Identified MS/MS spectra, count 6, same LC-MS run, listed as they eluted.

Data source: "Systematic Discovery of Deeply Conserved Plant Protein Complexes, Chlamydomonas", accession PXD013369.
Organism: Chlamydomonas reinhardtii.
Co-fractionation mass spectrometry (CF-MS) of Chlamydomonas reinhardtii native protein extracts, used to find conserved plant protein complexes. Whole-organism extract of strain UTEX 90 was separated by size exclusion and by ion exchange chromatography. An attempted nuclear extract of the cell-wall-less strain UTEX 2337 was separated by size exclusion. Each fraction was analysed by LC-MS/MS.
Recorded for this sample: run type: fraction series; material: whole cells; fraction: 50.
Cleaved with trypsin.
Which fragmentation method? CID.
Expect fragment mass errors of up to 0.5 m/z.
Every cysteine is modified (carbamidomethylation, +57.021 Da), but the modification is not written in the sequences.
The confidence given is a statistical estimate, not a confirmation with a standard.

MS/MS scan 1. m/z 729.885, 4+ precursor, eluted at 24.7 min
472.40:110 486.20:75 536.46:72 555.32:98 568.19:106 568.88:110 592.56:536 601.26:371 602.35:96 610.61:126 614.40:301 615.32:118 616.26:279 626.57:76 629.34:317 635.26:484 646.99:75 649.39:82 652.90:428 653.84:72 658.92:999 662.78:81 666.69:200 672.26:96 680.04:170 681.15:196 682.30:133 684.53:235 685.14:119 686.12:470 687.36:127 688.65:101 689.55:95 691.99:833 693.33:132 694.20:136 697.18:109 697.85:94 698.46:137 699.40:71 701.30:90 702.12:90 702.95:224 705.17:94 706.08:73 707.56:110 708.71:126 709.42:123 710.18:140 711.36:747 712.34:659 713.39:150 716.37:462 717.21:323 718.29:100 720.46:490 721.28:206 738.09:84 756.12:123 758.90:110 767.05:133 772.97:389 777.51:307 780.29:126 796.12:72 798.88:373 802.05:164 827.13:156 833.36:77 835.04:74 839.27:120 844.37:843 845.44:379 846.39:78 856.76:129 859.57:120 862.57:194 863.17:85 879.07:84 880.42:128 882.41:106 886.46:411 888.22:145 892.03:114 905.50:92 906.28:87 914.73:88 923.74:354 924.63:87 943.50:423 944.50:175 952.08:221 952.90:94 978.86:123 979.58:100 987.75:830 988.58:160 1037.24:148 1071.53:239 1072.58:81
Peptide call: KPALKPAAAGTEPTAAGANGAGAVQDPTAAGGK
Posterior probability: 99%
Competing matches: none in contention
Peak annotations:
601.26: y7
716.37: y8
844.37: y9
943.50: y10
1071.53: y12
536.46: y12 2+
777.51: b8
905.50: b10
767.05: b17 2+
859.57: b19 2+
592.56: b20 3+
923.74: b21 2+
952.08: b22 2+
987.75: b23 2+
1037.24: b24 2+
691.99: b24 3+
772.97: b26 3+
886.46: b30 3+
486.20: y6-H2O
602.35: y7 isotope
845.44: y9 isotope
944.50: y10 isotope
1072.58: y12 isotope

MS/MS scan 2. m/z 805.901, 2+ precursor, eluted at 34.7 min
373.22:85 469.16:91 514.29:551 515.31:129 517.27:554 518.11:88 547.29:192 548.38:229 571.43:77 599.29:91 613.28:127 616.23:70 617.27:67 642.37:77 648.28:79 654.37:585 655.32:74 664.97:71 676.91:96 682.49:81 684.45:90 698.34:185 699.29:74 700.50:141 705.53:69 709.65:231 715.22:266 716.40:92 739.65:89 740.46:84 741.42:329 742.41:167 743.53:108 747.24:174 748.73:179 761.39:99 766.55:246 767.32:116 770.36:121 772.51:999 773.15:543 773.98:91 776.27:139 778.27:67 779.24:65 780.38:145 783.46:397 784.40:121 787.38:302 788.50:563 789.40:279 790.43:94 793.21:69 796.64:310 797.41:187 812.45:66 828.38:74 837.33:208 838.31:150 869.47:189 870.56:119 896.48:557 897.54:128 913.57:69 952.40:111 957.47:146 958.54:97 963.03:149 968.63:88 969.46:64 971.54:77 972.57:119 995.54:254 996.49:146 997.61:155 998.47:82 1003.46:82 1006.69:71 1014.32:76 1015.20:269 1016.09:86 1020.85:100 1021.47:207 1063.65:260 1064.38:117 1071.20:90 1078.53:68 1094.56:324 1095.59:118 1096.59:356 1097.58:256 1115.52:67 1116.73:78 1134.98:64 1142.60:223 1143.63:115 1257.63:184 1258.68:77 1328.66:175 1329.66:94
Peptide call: NPAADFVLEHPSASR
Posterior probability: 99%
Competing matches: none in contention
Peak annotations:
517.27: y5
654.37: y6
783.46: y7
896.48: y8
995.54: y9
1142.60: y10
1257.63: y11
1328.66: y12
664.97: y12 2+
700.50: y13 2+
469.16: b5
616.23: b6
828.38: b8
957.47: b9
1094.56: b10
599.29: b6-NH3
698.34: b7-NH3
796.64: parent-H2O 2+
518.11: y5 isotope
655.32: y6 isotope
699.29: b7-NH3 isotope
784.40: y7 isotope
897.54: y8 isotope
958.54: b9 isotope
996.49: y9 isotope
1095.59: b10 isotope
1143.63: y10 isotope
1258.68: y11 isotope
1329.66: y12 isotope

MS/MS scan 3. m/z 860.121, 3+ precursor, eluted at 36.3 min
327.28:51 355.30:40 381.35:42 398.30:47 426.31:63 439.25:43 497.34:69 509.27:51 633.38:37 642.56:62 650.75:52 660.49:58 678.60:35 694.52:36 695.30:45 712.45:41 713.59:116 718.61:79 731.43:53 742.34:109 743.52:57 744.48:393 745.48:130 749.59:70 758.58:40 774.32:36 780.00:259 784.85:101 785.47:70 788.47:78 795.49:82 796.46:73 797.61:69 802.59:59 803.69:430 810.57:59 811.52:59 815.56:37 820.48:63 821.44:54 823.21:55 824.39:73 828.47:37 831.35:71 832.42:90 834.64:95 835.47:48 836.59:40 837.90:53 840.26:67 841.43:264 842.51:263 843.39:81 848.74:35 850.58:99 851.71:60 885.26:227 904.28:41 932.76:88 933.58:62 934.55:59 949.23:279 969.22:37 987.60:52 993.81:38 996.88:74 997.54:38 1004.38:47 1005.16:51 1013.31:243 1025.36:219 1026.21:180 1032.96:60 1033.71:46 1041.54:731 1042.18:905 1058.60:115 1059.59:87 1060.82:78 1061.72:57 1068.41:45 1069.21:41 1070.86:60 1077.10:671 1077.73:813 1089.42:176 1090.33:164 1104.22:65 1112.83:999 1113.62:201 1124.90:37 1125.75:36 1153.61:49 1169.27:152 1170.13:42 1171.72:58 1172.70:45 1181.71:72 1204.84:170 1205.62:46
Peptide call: AVALAAGQQTVAAAAGHRPPVSDTYR
Posterior probability: 99%
Competing matches: none in contention
Peak annotations:
439.25: y3
784.85: y15 2+
834.64: y16 2+
885.26: y17 2+
949.23: y18 2+
1041.54: y20 2+
1077.10: y21 2+
1112.83: y22 2+
1169.27: y23 2+
780.00: y23 3+
1204.84: y24 2+
803.69: y24 3+
355.30: b4
426.31: b5
497.34: b6
810.57: b9
1013.31: y19 2+ or b22 2+

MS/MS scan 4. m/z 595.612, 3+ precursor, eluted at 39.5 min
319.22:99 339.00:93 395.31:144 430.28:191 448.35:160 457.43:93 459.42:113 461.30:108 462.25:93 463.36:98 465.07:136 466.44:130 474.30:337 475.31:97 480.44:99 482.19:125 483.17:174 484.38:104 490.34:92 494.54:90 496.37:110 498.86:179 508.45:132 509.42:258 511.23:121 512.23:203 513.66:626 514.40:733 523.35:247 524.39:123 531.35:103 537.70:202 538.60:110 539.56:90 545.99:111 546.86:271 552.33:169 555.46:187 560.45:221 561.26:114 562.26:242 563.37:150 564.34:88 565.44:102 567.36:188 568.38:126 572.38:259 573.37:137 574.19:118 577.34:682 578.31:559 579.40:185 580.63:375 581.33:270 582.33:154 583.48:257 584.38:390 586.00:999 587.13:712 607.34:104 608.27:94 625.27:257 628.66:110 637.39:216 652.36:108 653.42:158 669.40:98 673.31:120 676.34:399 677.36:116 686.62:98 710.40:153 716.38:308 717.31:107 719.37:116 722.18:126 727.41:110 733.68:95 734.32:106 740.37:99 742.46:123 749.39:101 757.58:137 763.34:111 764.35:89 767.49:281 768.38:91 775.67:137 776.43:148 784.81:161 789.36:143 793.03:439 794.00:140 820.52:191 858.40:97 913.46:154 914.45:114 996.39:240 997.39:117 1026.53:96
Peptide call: AYNYLDQGALNNESGR
Posterior probability: 99%
Competing matches: none in contention
Peak annotations:
319.22: y3
562.26: y5
676.34: y6
789.36: y7
459.42: y9 2+
523.35: y10 2+
580.63: y11 2+
637.39: y12 2+
512.23: b4
625.27: b5
740.37: b6
463.36: b8 2+
996.39: b9
498.86: b9 2+
555.46: b10 2+
669.40: b12 2+
607.34: b5-H2O
677.36: y6 isotope
997.39: b9 isotope

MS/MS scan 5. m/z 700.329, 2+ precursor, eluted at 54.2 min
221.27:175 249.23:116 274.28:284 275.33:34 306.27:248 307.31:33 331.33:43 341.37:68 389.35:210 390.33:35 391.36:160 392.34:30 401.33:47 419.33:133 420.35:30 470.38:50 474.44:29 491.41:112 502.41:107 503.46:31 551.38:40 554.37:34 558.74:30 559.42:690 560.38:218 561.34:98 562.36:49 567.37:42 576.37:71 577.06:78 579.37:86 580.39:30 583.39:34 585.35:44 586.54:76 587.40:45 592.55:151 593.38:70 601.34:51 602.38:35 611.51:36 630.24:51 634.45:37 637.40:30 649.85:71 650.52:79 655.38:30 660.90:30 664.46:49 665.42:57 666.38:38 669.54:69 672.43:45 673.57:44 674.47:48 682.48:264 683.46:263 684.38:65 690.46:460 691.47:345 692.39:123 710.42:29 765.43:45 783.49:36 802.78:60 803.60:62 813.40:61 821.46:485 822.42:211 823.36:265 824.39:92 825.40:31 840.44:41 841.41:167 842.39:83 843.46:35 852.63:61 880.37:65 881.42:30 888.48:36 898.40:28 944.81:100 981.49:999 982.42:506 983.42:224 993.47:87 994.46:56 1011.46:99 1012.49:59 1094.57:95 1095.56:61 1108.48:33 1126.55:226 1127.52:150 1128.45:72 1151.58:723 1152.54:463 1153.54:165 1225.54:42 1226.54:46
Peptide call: TFGLCMMGLDVR
Posterior probability: 99%
Competing matches: none in contention
Peak annotations:
274.28: y2
389.35: y3
502.41: y4
559.42: y5
690.46: y6
821.46: y7
981.49: y8
491.41: y8 2+
1094.57: y9
1151.58: y10
576.37: y10 2+
249.23: b2
306.27: b3
419.33: b4
579.37: b5
710.42: b6
841.41: b7
898.40: b8
1011.46: b9
1126.55: b10
1225.54: b11
672.43: y6-H2O
401.33: b4-H2O
823.36: b7-H2O
880.37: b8-H2O
993.47: b9-H2O
1108.48: b10-H2O
221.27: a2
391.36: a4
551.38: a5
813.40: a7
390.33: y3 isotope
420.35: b4 isotope
503.46: y4 isotope
560.38: y5 isotope
580.39: b5 isotope
822.42: y7 isotope
824.39: b7-H2O isotope
842.39: b7 isotope
881.42: b8-H2O isotope
982.42: y8 isotope
994.46: b9-H2O isotope
1012.49: b9 isotope
1095.56: y9 isotope
1127.52: b10 isotope
1152.54: y10 isotope

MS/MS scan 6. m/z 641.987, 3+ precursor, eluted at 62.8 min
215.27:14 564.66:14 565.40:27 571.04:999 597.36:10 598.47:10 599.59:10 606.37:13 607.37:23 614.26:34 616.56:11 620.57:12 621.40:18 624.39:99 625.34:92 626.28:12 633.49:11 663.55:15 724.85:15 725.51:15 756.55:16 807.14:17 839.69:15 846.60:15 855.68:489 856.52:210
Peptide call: DVPTWVEELLHDLDSR
Posterior probability: 90%
Competing matches: none in contention
Peak annotations:
614.26: y10 2+
571.04: y14 3+
855.68: y14 2+ or y7